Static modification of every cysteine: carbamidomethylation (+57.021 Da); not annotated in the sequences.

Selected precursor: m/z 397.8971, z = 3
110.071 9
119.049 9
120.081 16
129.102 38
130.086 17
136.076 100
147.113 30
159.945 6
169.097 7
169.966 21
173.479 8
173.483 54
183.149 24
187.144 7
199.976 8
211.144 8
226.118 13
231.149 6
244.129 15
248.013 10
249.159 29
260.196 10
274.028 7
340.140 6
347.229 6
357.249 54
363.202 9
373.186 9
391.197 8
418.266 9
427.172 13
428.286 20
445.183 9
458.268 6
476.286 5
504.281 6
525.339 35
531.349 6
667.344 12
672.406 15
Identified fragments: y1 +K 147.113, y2 +I 260.196, y3 +P 357.249, y4 +A 428.286, y5 +P 525.339, y6 +F 672.406, y8 2+ +DK 458.268, b5 667.344, y1-H2O 129.102, y1-NH3 130.086, a2 249.159, int. PA 169.097, int. PI-CO 183.149, int. PI 211.144, int. DK 244.129, int. DKF 391.197, int. LDKF 504.281, F immonium 120.081, Y immonium 136.076
Assignment: YLDKFPAPIK
Confidence: very high
Also possible: none
Elemental formula: C59H90N12O14; Theoretical neutral mass: 1190.6699 Da; Error: -0.4 ppm; Intensity explained: 66%; Backbone bonds with an ion: 7 of 9; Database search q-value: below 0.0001; Source protein: Acireductone dioxygenase (CHLRE_12g542850v5, A8IY04); Residues: 193-202; Organism: Chlamydomonas reinhardtii

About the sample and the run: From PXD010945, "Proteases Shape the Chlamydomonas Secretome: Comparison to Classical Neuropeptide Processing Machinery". The analysed material came from Chlamydomonas reinhardtii. Sample details: material: soluble secretome of mating gametes; extract: SDS-PAGE gel slice, tryptic digest. Protein digestion was performed with trypsin. Acquired on Orbitrap Fusion with HCD.